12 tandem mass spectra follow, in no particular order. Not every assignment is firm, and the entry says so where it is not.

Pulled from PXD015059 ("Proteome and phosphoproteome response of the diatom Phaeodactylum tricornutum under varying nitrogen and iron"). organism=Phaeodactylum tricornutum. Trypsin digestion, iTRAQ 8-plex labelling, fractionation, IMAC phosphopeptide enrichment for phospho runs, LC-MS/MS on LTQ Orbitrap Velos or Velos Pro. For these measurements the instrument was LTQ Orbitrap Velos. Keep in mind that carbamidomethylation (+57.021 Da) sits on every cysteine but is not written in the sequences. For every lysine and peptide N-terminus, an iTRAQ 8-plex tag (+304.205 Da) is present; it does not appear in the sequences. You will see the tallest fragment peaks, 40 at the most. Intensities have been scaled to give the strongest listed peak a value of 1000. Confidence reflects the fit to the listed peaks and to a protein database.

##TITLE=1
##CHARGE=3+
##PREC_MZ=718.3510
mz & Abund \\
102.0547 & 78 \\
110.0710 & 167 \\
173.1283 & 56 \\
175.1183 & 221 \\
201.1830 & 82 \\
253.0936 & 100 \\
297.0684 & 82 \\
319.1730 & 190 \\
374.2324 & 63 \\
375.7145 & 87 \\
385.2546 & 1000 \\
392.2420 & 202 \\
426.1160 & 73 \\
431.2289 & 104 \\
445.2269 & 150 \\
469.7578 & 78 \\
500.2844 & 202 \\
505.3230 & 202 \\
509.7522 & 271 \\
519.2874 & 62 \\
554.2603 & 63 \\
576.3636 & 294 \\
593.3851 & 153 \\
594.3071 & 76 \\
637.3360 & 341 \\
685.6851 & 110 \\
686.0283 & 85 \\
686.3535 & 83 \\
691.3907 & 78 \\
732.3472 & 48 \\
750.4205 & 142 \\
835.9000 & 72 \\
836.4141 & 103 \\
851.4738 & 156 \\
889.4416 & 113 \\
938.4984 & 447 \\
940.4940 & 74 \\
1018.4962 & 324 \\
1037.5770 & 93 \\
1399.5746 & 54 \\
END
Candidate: no confident match
Measured neutral mass: 2152.031 Da

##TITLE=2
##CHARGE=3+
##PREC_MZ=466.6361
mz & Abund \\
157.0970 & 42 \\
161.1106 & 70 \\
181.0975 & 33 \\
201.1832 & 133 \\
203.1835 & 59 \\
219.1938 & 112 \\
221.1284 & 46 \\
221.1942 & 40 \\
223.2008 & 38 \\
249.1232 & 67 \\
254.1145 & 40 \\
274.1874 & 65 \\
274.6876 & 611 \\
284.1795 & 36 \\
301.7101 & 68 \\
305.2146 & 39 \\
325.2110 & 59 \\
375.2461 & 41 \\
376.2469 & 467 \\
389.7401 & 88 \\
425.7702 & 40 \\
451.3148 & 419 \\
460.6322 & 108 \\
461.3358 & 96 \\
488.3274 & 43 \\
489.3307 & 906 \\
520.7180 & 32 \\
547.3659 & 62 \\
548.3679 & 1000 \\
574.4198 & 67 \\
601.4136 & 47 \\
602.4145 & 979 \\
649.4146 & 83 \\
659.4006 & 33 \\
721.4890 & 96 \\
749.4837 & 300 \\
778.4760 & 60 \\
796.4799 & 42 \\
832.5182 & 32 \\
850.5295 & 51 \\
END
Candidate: AILFTPK 99%
Molecular formula: C53[13C]14H112N14[15N]2O15
Theoretical neutral mass: 1396.8903 Da
Bond coverage: 6 of 6
Measured neutral mass: 1396.886 Da
Fragment ions: 221.1284 -> int. FT-CO, 249.1232 -> int. FT, 274.6876 -> y_2^2, 305.2146 -> cleaved tag, 325.2110 -> y_3^2, 376.2469 -> b_1, 389.7401 -> y_4-H2O^2, 451.3148 -> y_1, 460.6322 -> precursor-H2O^3, 461.3358 -> a_2, 489.3307 -> b_2, 548.3679 -> y_2, 574.4198 -> a_3, 602.4145 -> b_3, 649.4146 -> y_3, 721.4890 -> a_4, 749.4837 -> b_4, 778.4760 -> y_4-H2O, 796.4799 -> y_4, 832.5182 -> b_5-H2O, 850.5295 -> b_5

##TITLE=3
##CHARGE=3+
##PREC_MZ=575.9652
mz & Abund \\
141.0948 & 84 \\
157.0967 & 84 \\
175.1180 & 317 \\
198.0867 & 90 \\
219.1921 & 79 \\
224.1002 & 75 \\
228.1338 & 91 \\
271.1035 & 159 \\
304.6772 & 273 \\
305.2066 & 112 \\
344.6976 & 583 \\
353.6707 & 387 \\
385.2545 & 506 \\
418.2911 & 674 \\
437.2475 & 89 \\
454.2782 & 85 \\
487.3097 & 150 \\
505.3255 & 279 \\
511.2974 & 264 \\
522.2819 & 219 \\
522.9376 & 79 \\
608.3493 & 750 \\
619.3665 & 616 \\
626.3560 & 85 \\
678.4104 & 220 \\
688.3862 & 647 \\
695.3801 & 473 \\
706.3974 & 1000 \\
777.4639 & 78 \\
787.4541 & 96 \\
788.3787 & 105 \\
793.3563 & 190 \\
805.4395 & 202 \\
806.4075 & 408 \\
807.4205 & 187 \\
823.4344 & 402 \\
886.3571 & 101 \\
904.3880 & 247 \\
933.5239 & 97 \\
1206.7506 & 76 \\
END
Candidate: LSNSVQSPGS[Phospho]PIR 99%
Molecular formula: C63[13C]7H121N21[15N]O26P
Theoretical neutral mass: 1724.8765 Da
Bond coverage: 8 of 12
Measured neutral mass: 1724.874 Da
Fragment ions: 175.1180 -> y_1, 228.1338 -> int. VQ, 304.6772 -> y_6-H3PO4^2, 305.2066 -> cleaved tag, 353.6707 -> y_6^2, 385.2545 -> y_3, 418.2911 -> b_1, 454.2782 -> y_4-H3PO4, 487.3097 -> b_2-H2O, 505.3255 -> b_2, 511.2974 -> y_5-H3PO4, 608.3493 -> y_6-H3PO4, 619.3665 -> b_3, 678.4104 -> a_4, 688.3862 -> b_4-H2O, 695.3801 -> y_7-H3PO4, 706.3974 -> b_4, 787.4541 -> b_5-H2O, 793.3563 -> y_7, 823.4344 -> y_8-H3PO4, 904.3880 -> y_8-NH3, 933.5239 -> b_6

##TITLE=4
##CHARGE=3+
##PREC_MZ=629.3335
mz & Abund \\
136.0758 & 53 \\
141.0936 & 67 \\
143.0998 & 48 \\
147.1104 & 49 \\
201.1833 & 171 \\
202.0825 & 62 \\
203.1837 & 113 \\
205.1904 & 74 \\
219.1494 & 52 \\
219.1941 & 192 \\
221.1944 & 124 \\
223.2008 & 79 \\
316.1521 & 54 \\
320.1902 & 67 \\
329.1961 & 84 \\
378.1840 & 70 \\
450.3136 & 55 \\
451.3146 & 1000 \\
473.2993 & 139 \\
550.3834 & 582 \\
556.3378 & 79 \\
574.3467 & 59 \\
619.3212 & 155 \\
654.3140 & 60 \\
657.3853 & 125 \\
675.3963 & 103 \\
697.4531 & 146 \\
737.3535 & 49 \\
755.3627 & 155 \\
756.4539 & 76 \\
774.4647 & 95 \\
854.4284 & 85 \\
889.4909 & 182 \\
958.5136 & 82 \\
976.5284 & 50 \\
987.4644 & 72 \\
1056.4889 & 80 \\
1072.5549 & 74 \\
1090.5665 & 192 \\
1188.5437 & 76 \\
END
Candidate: no confident match
Measured neutral mass: 1884.979 Da

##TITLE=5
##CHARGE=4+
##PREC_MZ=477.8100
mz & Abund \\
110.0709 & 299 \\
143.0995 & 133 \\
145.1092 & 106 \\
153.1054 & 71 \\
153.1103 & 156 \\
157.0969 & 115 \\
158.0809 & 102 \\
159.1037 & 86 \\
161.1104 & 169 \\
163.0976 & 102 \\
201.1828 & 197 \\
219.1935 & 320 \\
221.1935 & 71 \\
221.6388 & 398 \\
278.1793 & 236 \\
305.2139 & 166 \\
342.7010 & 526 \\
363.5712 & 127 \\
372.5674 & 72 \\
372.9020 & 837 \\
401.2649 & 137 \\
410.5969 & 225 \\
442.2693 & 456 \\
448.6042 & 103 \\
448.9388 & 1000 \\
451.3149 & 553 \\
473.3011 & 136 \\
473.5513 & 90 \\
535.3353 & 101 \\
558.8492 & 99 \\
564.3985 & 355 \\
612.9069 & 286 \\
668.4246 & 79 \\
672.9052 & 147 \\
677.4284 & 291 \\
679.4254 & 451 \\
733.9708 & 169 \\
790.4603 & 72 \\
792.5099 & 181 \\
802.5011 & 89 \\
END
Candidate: HLEKIDIK 90%
Molecular formula: C66[13C]21H150N21[15N]3O22
Theoretical neutral mass: 1907.1972 Da
Bond coverage: 7 of 7
Measured neutral mass: 1907.211 Da
Fragment ions: 110.0709 -> imm. H, 221.6388 -> b_1^2, 278.1793 -> b_2^2, 305.2139 -> cleaved tag, 342.7010 -> b_3^2, 372.9020 -> b_4^3, 410.5969 -> b_5^3, 442.2693 -> b_1, 448.9388 -> b_6^3, 451.3149 -> y_1, 473.3011 -> precursor-H2O^4, 473.5513 -> precursor-NH3^4, 558.8492 -> b_4^2, 564.3985 -> y_2, 612.9069 -> y_5^2, 668.4246 -> y_6-H2O^2, 672.9052 -> b_6^2, 677.4284 -> y_6^2, 679.4254 -> y_3, 733.9708 -> y_7^2, 790.4603 -> int. EKID, 792.5099 -> y_4

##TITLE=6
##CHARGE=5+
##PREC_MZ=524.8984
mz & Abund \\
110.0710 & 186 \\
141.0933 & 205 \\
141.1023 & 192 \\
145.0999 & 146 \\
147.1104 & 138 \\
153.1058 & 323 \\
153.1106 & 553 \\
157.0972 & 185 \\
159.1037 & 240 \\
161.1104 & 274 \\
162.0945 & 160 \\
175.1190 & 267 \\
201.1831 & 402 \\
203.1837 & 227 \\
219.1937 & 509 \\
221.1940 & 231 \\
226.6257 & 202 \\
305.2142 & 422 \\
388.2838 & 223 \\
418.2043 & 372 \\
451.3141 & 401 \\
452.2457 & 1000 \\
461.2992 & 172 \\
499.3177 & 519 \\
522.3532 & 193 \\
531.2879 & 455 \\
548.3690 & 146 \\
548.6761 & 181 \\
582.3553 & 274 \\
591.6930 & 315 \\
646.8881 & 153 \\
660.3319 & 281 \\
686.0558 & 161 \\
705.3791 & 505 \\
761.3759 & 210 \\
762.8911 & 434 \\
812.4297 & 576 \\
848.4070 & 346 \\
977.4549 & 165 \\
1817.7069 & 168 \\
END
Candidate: M[Oxidation]IKVDKESTELQDR 99%
Molecular formula: C91[13C]21H194N29[15N]3O36S
Theoretical neutral mass: 2619.4670 Da
Bond coverage: 12 of 13
Measured neutral mass: 2619.456 Da
Fragment ions: 175.1190 -> y_1, 305.2142 -> cleaved tag, 418.2043 -> y_3, 452.2457 -> b_1, 499.3177 -> b_3^2, 531.2879 -> y_4, 548.6761 -> b_6^3, 591.6930 -> b_7^3, 660.3319 -> y_5, 686.0558 -> y_12^3, 705.3791 -> y_9^2, 761.3759 -> y_6, 762.8911 -> y_10^2, 812.4297 -> y_11^2, 848.4070 -> y_7, 977.4549 -> y_8

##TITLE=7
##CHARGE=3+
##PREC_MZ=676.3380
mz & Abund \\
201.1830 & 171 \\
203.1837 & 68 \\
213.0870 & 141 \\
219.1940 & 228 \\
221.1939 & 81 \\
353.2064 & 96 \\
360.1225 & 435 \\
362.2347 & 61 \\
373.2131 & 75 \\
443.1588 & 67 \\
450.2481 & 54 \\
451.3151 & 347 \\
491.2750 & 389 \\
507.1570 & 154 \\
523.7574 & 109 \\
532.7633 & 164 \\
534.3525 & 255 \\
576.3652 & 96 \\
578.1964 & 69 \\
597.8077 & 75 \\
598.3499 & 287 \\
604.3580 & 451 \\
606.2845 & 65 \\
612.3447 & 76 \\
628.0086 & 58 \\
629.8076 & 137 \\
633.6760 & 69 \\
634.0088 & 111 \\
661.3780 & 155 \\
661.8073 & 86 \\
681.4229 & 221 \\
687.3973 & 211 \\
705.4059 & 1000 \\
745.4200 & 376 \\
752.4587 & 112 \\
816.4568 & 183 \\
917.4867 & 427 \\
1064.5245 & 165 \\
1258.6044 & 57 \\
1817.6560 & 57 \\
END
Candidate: GEITPDM[Oxidation]M[Oxidation]AFM[Oxidation]K 99%
Molecular formula: C73[13C]14H143N19[15N]2O27S3
Theoretical neutral mass: 2026.0035 Da
Bond coverage: 10 of 11
Measured neutral mass: 2025.992 Da
Fragment ions: 213.0870 -> int. PD, 360.1225 -> int. PDM[Oxidation], 362.2347 -> b_1, 373.2131 -> y_3^2, 451.3151 -> y_1, 491.2750 -> b_2, 507.1570 -> int. PDM[Oxidation]M[Oxidation], 534.3525 -> y_2-CH4SO, 576.3652 -> a_3, 578.1964 -> int. PDM[Oxidation]M[Oxidation]A, 598.3499 -> y_2, 604.3580 -> b_3, 629.8076 -> y_8-CH4SO^2, 661.8073 -> y_8^2, 681.4229 -> y_3-CH4SO, 687.3973 -> b_4-H2O, 705.4059 -> b_4, 745.4200 -> y_3, 752.4587 -> y_4-CH4SO, 816.4568 -> y_4, 917.4867 -> b_6, 1064.5245 -> b_7, 1258.6044 -> y_8-CH4SO

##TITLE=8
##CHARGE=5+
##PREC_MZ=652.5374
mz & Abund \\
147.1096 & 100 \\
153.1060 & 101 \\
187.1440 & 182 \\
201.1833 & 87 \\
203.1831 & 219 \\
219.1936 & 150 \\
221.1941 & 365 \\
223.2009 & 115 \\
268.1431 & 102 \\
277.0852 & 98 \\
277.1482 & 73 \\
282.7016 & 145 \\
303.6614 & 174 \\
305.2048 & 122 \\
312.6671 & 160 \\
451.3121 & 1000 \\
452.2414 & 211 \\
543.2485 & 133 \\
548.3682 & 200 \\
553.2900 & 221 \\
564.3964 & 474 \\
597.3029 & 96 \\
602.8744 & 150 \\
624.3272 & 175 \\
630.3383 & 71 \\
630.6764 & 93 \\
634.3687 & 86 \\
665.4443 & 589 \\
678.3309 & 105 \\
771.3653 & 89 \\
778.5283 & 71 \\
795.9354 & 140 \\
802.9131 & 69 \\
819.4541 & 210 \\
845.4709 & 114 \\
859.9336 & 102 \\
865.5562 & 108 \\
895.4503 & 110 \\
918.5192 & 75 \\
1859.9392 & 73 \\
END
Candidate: M[Oxidation]TAM[Oxidation]ENASKNANEM[Oxidation]VDSLTLK 99%
Molecular formula: C114[13C]21H232N35[15N]3O47S3
Theoretical neutral mass: 3257.6710 Da
Bond coverage: 12 of 20
Measured neutral mass: 3257.651 Da
Fragment ions: 277.0852 -> int. M[Oxidation]E, 282.7016 -> y_2^2, 305.2048 -> cleaved tag, 451.3121 -> y_1, 452.2414 -> b_1, 553.2900 -> b_2, 564.3964 -> y_2, 624.3272 -> b_3, 634.3687 -> int. SKN, 665.4443 -> y_3, 771.3653 -> b_4, 778.5283 -> y_4, 802.9131 -> b_9^2, 859.9336 -> b_10^2, 865.5562 -> y_5, 895.4503 -> b_11^2

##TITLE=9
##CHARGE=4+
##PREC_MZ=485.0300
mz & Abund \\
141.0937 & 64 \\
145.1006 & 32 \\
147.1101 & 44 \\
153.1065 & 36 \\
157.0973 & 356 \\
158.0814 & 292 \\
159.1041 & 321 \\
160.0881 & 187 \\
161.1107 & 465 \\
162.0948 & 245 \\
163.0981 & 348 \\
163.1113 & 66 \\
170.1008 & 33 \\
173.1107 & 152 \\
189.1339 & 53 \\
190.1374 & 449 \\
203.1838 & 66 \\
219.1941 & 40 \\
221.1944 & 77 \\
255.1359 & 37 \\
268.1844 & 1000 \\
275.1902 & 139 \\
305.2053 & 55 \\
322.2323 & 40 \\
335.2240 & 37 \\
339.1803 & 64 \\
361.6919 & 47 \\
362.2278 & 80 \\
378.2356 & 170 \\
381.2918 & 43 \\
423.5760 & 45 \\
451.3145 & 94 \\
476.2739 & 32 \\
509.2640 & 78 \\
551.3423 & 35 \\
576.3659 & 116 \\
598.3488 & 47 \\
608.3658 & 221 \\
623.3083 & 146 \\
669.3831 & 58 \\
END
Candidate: unassigned
Measured neutral mass: 1936.091 Da

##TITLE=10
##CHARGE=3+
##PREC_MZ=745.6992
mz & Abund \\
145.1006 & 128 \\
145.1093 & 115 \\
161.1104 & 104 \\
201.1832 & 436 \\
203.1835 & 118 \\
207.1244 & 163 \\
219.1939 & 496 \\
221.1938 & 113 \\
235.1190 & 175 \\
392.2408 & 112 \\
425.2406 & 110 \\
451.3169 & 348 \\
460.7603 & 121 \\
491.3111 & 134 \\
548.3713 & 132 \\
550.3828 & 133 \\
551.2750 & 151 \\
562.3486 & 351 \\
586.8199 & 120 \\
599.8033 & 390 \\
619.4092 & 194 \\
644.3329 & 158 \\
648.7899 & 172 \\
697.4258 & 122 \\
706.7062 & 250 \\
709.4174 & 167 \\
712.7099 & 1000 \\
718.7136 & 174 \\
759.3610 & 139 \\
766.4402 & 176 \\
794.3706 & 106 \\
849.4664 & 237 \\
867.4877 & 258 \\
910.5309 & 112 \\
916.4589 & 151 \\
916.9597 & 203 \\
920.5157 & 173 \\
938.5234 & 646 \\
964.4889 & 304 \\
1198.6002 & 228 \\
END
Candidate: SVAFGTAPHDDDS[Phospho]VK via the M+1 peak 99%
Molecular formula: C80[13C]14H149N24[15N]2O34P
Theoretical neutral mass: 2233.0878 Da
Bond coverage: 12 of 14
Measured neutral mass: 2234.076 Da (M+1 peak)
Fragment ions: 207.1244 -> int. PH-CO, 235.1190 -> int. PH, 392.2408 -> b_1, 451.3169 -> y_1, 491.3111 -> b_2, 550.3828 -> y_2, 551.2750 -> y_7-H3PO4^2, 562.3486 -> b_3, 586.8199 -> b_9^2, 599.8033 -> y_8-H3PO4^2, 619.4092 -> y_3-H3PO4, 644.3329 -> b_10^2, 648.7899 -> y_8^2, 709.4174 -> b_4, 712.7099 -> precursor-H3PO4^3, 759.3610 -> b_12^2, 766.4402 -> b_5, 867.4877 -> b_6, 910.5309 -> a_7, 920.5157 -> b_7-H2O, 938.5234 -> b_7, 964.4889 -> y_6-H3PO4, 1198.6002 -> y_8-H3PO4

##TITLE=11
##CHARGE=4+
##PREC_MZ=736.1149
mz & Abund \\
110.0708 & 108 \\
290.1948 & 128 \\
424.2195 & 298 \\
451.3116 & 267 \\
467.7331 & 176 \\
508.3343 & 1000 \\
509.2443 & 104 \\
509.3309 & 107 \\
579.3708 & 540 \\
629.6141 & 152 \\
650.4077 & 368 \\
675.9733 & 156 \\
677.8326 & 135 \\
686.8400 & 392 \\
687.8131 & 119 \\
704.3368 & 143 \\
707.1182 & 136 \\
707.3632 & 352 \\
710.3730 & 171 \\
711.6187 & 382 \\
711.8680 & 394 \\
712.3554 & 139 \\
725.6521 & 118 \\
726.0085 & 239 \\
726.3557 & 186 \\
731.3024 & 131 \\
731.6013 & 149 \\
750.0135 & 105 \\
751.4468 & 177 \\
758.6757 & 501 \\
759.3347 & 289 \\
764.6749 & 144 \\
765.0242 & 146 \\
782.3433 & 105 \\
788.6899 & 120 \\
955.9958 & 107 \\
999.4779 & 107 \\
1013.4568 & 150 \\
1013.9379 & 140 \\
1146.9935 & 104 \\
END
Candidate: none found
Measured neutral mass: 2940.430 Da

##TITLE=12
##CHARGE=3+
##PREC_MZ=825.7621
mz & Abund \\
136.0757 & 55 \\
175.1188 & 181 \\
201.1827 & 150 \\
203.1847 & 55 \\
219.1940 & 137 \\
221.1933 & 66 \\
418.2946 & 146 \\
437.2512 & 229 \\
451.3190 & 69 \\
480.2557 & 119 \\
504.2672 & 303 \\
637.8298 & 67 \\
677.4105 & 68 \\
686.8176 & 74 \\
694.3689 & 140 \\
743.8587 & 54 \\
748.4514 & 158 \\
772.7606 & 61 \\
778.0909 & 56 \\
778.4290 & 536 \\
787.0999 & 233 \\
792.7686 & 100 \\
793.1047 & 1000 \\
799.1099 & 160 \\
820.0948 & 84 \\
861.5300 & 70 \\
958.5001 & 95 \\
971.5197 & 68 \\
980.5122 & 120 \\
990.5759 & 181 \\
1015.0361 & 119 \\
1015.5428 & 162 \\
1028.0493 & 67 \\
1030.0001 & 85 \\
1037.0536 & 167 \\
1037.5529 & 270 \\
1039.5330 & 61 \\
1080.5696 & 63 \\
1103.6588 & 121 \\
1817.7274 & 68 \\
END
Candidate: no confident match
Measured neutral mass: 2474.264 Da